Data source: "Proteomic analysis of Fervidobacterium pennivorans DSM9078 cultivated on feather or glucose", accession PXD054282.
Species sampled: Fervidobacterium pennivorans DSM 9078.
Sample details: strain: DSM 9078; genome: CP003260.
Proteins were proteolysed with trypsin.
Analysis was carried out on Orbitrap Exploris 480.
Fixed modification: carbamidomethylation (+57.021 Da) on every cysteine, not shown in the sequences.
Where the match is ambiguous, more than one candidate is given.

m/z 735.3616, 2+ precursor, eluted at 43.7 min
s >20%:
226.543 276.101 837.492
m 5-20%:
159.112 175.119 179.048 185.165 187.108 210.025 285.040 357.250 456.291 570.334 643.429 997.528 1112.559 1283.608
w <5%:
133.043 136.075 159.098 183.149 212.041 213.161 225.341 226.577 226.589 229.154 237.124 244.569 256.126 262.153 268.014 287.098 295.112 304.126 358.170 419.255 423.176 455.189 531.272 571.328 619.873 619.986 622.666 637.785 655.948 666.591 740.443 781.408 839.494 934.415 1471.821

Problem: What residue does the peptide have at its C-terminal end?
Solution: Arginine, symbol R.

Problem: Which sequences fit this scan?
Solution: SVGNDCPGLNPAIR [99%]

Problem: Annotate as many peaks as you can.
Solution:
y8+	837.492
a2+	159.112
y4+	456.291
y9+	997.528
y1+	175.119
y5+	570.334
b2+	187.108
y10+	1112.559
y12+	1283.608
y7+	740.443
internal GND	287.098
immonium C(cam)	133.043
y8++	419.255
b5-H2O+	455.189
b4+	358.170

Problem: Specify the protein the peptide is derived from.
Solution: 6-phosphofructokinase (Ferpe_1765, H9UE75), residues 8 to 21.

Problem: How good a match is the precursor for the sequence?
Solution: Theoretical m/z 735.3619; mass error -0.4 ppm.

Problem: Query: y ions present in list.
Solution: y1, y4, y5, y7, y8, y9, y10 and y12.

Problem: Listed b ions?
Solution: b2 and b4.